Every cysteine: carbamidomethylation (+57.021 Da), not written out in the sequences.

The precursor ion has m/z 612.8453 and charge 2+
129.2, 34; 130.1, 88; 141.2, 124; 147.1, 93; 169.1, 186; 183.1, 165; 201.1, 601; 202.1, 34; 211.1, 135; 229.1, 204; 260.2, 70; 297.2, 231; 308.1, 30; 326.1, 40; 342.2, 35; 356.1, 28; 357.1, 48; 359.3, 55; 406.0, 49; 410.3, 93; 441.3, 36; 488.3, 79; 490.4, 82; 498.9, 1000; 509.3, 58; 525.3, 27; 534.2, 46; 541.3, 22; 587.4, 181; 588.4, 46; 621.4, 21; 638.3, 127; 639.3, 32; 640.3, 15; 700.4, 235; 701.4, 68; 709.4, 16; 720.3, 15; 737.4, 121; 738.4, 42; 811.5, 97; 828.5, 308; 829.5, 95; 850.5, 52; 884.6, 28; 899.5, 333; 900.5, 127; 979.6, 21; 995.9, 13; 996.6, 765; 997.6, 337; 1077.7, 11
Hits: {"(ac)-DAPAQIVEVLK": "80%", "something unlisted": "20%"}
Neutral mass: 1223.676 Da
Annotated peaks: 147.1 [y1]; 260.2 [y2]; 359.3 [y3]; 488.3 [y4]; 587.4 [y5]; 700.4 [y6]; 828.5 [y7]; 899.5 [y8]; 996.6 [y9]; 498.9 [y9(2+)]; 229.1 [b2]; 326.1 [b3]; 525.3 [b5]; 638.3 [b6]; 737.4 [b7]; 129.2 [y1-H2O]; 342.2 [y3-NH3]; 811.5 [y7-NH3]; 441.3 [y8-H2O(2+)]; 979.6 [y9-NH3]; 211.1 [b2-H2O]; 308.1 [b3-H2O]; 621.4 [b6-NH3]; 720.3 [b7-NH3]; 201.1 [a2]; 709.4 [a7]; 130.1 [a1 or y1-NH3]; 588.4 [y5 13C]; 639.3 [b6 13C]; 701.4 [y6 13C]; 738.4 [b7 13C]; 829.5 [y7 13C]; 900.5 [y8 13C]; 997.6 [y9 13C]

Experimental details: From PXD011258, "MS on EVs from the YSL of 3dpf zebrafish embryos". Sample origin: Danio rerio. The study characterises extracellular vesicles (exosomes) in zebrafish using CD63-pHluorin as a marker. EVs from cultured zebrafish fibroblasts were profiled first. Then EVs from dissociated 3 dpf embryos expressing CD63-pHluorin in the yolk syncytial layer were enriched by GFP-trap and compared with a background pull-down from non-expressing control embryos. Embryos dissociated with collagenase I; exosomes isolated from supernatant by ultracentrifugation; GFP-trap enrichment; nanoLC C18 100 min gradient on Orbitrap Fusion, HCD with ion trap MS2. The sample: material: extracellular vesicles. Digestion: trypsin. The mass spectrometer used was LTQ Orbitrap, with HCD as the fragmentation method. Expect fragment mass errors of up to 0.5 m/z.